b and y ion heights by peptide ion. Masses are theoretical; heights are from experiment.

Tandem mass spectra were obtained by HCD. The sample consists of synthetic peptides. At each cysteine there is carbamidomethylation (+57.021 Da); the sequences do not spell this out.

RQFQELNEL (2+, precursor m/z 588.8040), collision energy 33
• [132.102,12%] "y1"
• [261.145,3%] "y2"
• [280.651,5%] "b4 2+"
• [285.167,11%] "b2"
• [345.172,6%] "b5 2+"
• [375.187,3%] "y3"
• [432.235,16%] "b3"
• [523.257,13%] "b8 2+"
• [560.294,31%] "b4"
• [689.337,100%] "b5"
• [802.421,44%] "b6"
• [916.464,52%] "b7"
• [1045.506,18%] "b8"

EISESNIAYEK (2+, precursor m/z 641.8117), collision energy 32
• [147.113,23%] "y1"
• [243.134,29%] "b2"
• [276.155,22%] "y2"
• [330.166,3%] "b3"
• [439.219,48%] "y3"
• [459.209,2%] "b4"
• [477.232,1%] "y8 2+"
• [510.256,65%] "y4"
• [623.340,18%] "y5"
• [660.284,2%] "b6"
• [737.383,23%] "y6"
• [773.368,2%] "b7"
• [824.415,74%] "y7"
• [953.457,21%] "y8"
• [1040.490,100%] "y9"

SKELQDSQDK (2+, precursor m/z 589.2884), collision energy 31
• [147.113,35%] "y1"
• [216.134,52%] "b2"
• [262.140,13%] "y2"
• [345.177,23%] "b3"
• [458.261,7%] "b4"
• [477.230,28%] "y4"
• [545.772,15%] "y9 2+"
• [592.257,24%] "y5"
• [701.346,8%] "b6"
• [720.316,28%] "y6"
• [833.400,58%] "y7"
• [962.443,100%] "y8"

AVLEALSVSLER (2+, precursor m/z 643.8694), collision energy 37
• [171.113,57%] "b2"
• [175.119,32%] "y1"
• [284.197,23%] "b3"
• [304.162,6%] "y2"
• [413.239,12%] "b4"
• [417.246,7%] "y3"
• [484.277,7%] "b5"
• [504.278,34%] "y4"
• [603.346,30%] "y5"
• [690.378,100%] "y6"
• [803.462,68%] "y7"
• [874.499,97%] "y8"
• [1003.542,66%] "y9"
• [1116.626,38%] "y10"

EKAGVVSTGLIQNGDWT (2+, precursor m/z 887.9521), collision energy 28
• [120.066,4%] "y1"
• [258.145,22%] "b2"
• [306.145,100%] "y2"
• [329.182,17%] "b3"
• [386.203,6%] "b4"
• [421.172,4%] "y3"
• [478.193,5%] "y4"
• [485.272,25%] "b5"
• [584.340,42%] "b6"
• [592.236,20%] "y5"
• [592.338,5%] "b12 2+"
• [649.359,8%] "b13 2+"
• [671.372,17%] "b7"
• [677.870,5%] "b14 2+"
• [720.295,52%] "y6"
• [735.383,44%] "b15 2+"
• [772.420,19%] "b8"
• [823.431,3%] "y16 2+"
• [828.423,24%] "b16 2+"
• [829.441,8%] "b9"
• [833.379,17%] "y7"
• [942.525,55%] "b10"
• [1003.484,6%] "y9"
• [1055.609,77%] "b11"
• [1104.532,8%] "y10"
• [1183.668,40%] "b12"
• [1191.564,13%] "y11"
• [1290.632,8%] "y12"
• [1297.711,23%] "b13"
• [1354.733,9%] "b14"
• [1469.759,92%] "b15"

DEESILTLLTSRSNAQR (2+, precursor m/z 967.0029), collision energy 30
• [175.119,21%] "y1"
• [245.077,6%] "b2"
• [303.178,2%] "y2"
• [374.119,6%] "b3"
• [374.215,3%] "y3"
• [461.151,9%] "b4"
• [488.258,2%] "y4"
• [573.323,3%] "y10 2+"
• [574.235,5%] "b5"
• [575.290,6%] "y5"
• [623.847,3%] "y11 2+"
• [680.389,3%] "y12 2+"
• [687.320,3%] "b6"
• [736.931,2%] "y13 2+"
• [780.447,26%] "y14 2+"
• [788.367,3%] "b7"
• [844.968,25%] "y15 2+"
• [901.451,3%] "b8"
• [909.489,100%] "y16 2+"
• [919.470,2%] "y8"
• [1014.535,1%] "b9"
• [1032.554,2%] "y9"
• [1145.639,1%] "y10"
• [1246.686,1%] "y11"
• [1358.716,2%] "b12"
• [1359.770,2%] "y12"

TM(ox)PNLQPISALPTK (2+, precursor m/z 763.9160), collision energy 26
• [147.113,2%] "y1"
• [249.090,47%] "b2"
• [345.213,20%] "y3"
• [458.297,4%] "y4"
• [460.186,3%] "b4"
• [529.334,2%] "y5"
• [573.270,8%] "b5"
• [616.366,5%] "y6"
• [639.874,100%] "y12 2+"
• [701.329,8%] "b6"
• [713.392,4%] "y13 2+"
• [826.503,58%] "y8"
• [954.562,15%] "y9"
• [1067.646,10%] "y10"
• [1181.689,3%] "y11"
• [1182.619,3%] "b11"
• [1278.742,76%] "y12"

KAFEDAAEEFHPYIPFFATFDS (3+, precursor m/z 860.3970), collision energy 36
• [106.050,4%] "y1"
• [200.139,5%] "b2"
• [221.077,15%] "y2"
• [347.208,4%] "b3"
• [368.145,7%] "y3"
• [469.193,4%] "y4"
• [476.250,3%] "b4"
• [591.277,9%] "b5"
• [638.286,25%] "b11 2+"
• [662.314,5%] "b6"
• [686.812,10%] "b12 2+"
• [733.352,5%] "b7"
• [768.344,44%] "b13 2+"
• [824.886,100%] "b14 2+"
• [862.394,6%] "b8"
• [873.412,7%] "b15 2+"
• [946.946,47%] "b16 2+"
• [991.437,5%] "b9"
• [1020.481,11%] "b17 2+"
• [1055.999,8%] "b18 2+"
• [1106.523,2%] "b19 2+"
• [1138.505,9%] "b10"
• [1275.564,13%] "b11"
• [1648.764,2%] "b14"